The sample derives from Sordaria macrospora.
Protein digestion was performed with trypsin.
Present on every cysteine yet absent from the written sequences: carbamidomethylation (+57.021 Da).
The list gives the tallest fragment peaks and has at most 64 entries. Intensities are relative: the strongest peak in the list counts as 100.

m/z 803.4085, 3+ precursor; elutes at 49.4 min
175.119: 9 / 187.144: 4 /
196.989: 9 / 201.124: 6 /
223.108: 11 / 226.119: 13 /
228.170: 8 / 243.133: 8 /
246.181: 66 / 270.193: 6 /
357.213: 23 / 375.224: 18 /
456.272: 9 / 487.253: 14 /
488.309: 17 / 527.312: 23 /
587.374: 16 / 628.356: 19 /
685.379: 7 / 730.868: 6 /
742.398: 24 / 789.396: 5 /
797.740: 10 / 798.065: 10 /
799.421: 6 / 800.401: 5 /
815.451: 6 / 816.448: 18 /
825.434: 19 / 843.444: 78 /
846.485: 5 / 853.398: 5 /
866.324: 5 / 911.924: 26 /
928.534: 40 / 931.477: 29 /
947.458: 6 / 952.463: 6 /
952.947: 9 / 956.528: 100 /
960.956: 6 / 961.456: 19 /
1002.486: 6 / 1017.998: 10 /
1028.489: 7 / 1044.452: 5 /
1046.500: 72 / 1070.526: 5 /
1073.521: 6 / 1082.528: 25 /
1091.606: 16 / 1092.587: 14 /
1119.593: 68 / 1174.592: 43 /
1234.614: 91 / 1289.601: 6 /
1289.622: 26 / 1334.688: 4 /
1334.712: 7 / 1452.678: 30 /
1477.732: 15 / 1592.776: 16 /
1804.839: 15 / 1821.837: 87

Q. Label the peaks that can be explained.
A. 228.170 -> y2-H2O+; 243.133 -> int(LE); 246.181 -> y2+; 270.193 -> b2+; 357.213 -> y3-H2O+; 375.224 -> y3+; 456.272 -> b3+; 488.309 -> y4+; 527.312 -> b4+; 587.374 -> y5+; 628.356 -> b5+; 685.379 -> b6+; 730.868 -> b13-NH3++; 742.398 -> b7+; 797.740 -> parent-NH3+++; 799.421 -> y7-NH3+; 815.451 -> a8+; 816.448 -> y7+; 825.434 -> b8-H2O+; 843.444 -> b8+; 928.534 -> a9+; 931.477 -> y8+; 956.528 -> b9+; 960.956 -> b17++; 1028.489 -> y9-H2O+; 1046.500 -> y9+; 1073.521 -> b19-NH3++; 1091.606 -> a10+; 1119.593 -> b10+; 1174.592 -> y10+; 1234.614 -> b11+; 1289.622 -> y11+; 1452.678 -> y12+; 1477.732 -> b13+; 1592.776 -> b14+; 1821.837 -> b16+

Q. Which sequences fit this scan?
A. RIWATGGTLYDKDDNDVLEVK
Match confidence: very high, 99%

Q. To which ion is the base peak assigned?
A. m/z 956.528 is assigned as b9+, that is, the first 9 residues (RIWATGGTL), charge 1+.

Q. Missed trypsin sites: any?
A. No cut occurred after R1 and K12, so the count is 2.

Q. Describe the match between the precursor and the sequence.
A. The calculated value is m/z 803.4079, and the resulting error is +0.7 ppm.

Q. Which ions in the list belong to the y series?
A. y2, y3, y4, y5, y7, y8, y9, y10, y11 and y12.